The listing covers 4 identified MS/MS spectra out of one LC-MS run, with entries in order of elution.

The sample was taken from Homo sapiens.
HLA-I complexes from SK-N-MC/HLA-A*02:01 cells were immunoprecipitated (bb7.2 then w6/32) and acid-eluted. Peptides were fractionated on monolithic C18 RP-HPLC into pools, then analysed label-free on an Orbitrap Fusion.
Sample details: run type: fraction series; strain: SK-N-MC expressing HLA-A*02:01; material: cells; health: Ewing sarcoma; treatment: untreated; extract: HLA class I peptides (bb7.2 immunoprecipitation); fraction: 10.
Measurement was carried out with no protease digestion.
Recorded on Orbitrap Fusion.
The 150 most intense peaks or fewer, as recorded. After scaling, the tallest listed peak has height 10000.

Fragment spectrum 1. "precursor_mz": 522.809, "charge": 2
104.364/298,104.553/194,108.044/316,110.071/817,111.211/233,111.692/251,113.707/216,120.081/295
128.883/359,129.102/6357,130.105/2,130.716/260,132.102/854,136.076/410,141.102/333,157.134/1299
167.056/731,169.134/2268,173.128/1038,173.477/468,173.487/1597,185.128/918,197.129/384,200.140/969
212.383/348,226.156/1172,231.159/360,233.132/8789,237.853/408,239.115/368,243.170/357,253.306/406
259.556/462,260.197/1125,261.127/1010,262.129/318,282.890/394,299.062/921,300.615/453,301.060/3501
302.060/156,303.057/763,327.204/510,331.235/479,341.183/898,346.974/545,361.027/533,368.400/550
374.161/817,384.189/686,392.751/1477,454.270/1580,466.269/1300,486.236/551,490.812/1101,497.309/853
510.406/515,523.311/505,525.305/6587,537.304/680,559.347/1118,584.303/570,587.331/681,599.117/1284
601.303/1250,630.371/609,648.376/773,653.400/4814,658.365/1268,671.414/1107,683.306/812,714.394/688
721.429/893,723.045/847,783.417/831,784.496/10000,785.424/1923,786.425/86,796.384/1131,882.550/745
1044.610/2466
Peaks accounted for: y7 784.496 | a2 233.132 | internal PKDIA 525.305 | internal PKDIAK 653.400 | p 1044.610 | b7 785.424 | internal LPKD 454.270 | y7^2+ 392.751 | b5 601.303 | y2 260.197 | y5 559.347 | p-CH4SO^2+ 490.812 | b2 261.127 | internal PKD 341.183 | b7-CH4SO 721.429 | y1 132.102 | b6 714.394 | b5-CH4SO 537.304 | y3 331.235 | b2-CH4SO 197.129 | y2-NH3 243.170 | b2 isotope 262.129 | b7 isotope 786.425
Peptide candidates: {"M(ox)LPKDIAKL": "99%"}
Molecular formula: C47H85N11O13S
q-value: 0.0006
Protein's organism: Homo sapiens
Residues the ladder does not order: M1-L2, P3-K4

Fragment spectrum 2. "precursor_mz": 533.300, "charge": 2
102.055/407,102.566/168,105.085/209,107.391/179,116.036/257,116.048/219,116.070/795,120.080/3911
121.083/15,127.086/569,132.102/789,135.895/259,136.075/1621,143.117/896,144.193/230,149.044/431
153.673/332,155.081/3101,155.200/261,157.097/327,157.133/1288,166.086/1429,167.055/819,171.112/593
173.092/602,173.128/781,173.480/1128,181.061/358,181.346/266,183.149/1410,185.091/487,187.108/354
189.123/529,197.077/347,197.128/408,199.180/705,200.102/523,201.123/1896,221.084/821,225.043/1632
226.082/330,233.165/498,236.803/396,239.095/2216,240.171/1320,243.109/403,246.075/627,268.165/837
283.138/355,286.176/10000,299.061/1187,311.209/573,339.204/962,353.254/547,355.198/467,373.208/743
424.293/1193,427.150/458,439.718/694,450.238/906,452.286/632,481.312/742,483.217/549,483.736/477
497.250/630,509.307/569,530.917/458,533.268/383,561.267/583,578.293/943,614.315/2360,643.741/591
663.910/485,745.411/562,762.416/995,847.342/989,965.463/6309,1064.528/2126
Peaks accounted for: y3 286.176 | y7 614.315 | a2 157.133 | a5 424.293 | b9-H2O 762.416 | b4 339.204 | y3-H2O 268.165 | y1 132.102 | y4 373.208 | a6 481.312 | b5 452.286 | y2-H2O 171.112 | a4 311.209 | b6 509.307 | y2 189.123 | y4-H2O 355.198
Peptide candidates: {"ALGPIGPSSPGL": "99%"}
Molecular formula: C48H80N12O15
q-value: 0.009
Protein's organism: Homo sapiens
Residues the ladder does not order: A1-P4, P7-S8

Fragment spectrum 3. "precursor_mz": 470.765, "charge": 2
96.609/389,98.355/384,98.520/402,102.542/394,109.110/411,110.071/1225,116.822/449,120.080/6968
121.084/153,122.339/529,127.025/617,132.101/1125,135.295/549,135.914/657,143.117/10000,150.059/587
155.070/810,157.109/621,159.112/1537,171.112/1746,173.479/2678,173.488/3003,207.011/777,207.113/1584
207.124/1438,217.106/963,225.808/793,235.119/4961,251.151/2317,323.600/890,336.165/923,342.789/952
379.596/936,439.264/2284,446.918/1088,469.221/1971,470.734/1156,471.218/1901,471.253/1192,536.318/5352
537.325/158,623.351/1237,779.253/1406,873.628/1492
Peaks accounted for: a2 143.117 | Imm-F 120.080 | y5 536.318 | internal PH 235.119 | internal HL 251.151 | y4 439.264 | internal FSPH 469.221 | b2 171.112 | internal PH-CO 207.124 | y6 623.351 | Imm-H 110.071 | y1 132.101 | y5 isotope 537.325 | Imm-F isotope 121.084
Peptide candidates: {"GLFSPHLGL": "99%"}
Molecular formula: C45H69N11O11
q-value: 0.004
Protein's organism: Homo sapiens
Residues the ladder does not order: G1-L2, H6-G8

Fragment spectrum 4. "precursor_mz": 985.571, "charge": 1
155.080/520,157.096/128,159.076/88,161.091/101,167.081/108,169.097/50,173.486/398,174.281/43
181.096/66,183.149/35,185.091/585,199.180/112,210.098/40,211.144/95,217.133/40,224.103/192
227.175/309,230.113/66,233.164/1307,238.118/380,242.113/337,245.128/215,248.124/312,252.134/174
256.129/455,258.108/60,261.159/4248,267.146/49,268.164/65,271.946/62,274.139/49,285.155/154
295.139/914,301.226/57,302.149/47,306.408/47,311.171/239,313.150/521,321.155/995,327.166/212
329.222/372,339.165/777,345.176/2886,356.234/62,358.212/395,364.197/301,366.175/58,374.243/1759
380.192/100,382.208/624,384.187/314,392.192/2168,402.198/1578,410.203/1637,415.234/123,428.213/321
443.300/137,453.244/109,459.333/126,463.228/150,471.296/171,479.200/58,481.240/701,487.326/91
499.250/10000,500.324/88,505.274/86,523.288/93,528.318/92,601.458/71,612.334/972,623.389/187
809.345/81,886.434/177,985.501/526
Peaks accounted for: y6 499.250 | b2 261.159 | y4 345.176 | b3 374.243 | internal PGPSA 410.203 | y5 402.198 | a2 233.164 | y7 612.334 | internal PGPS 339.165 | y6-H2O 481.240 | internal PS 185.091 | internal GPSA 313.150 | internal PG 155.080 | internal PSA 256.129 | internal PSA-H2O 238.118 | internal GPS 242.113 | y5-H2O 384.187 | y3 248.124 | internal LL 227.175 | y4-H2O 327.166 | internal GPS-H2O 224.103 | b6-H2O 623.389 | internal PGP 252.134 | internal PS-CO 157.096 | a4 459.333 | internal LL-CO 199.180 | internal PS-H2O 167.081 | y2 161.091 | internal LP 211.144 | b4 487.326 | internal SA 159.076 | y3-H2O 230.113 | internal LPG 268.164 | internal LP-CO 183.149
Peptide candidates: {"FLLLPGPSAA": "99%"}
Molecular formula: C48H76N10O12
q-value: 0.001
Protein's organism: Homo sapiens
Residues the ladder does not order: F1-L2